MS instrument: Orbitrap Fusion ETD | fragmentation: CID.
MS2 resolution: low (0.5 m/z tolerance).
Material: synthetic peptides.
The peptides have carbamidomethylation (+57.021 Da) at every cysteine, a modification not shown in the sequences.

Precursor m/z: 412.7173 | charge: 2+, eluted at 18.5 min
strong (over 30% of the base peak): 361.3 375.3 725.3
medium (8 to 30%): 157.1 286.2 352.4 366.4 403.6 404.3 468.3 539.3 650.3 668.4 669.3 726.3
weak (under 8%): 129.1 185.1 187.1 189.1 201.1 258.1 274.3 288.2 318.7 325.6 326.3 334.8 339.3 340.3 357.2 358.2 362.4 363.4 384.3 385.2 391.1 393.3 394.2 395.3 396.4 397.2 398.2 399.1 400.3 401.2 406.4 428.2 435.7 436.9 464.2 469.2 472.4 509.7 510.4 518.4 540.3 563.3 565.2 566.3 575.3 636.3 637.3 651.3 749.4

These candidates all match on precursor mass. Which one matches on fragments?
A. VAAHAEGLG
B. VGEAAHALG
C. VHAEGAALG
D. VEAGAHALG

VGEAAHALG, candidate B.

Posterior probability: 99%
Explained peaks: y2 (189.1), y4 (397.2), y5 (468.3), y6 (539.3), y7 (668.4), y8 (725.3), b2 (157.1), b3 (286.2), b4 (357.2), b5 (428.2), b6 (565.2), b7 (636.3), b8 (749.4), b8++ (375.3), y7-H2O (650.3), b8-H2O++ (366.4), a2 (129.1), a3 (258.1), precursor-H2O++ (403.6), b4 isotope (358.2), y5 isotope (469.2), y6 isotope (540.3), b6 isotope (566.3), b7 isotope (637.3), y7-H2O isotope (651.3), y7 isotope (669.3), y8 isotope (726.3)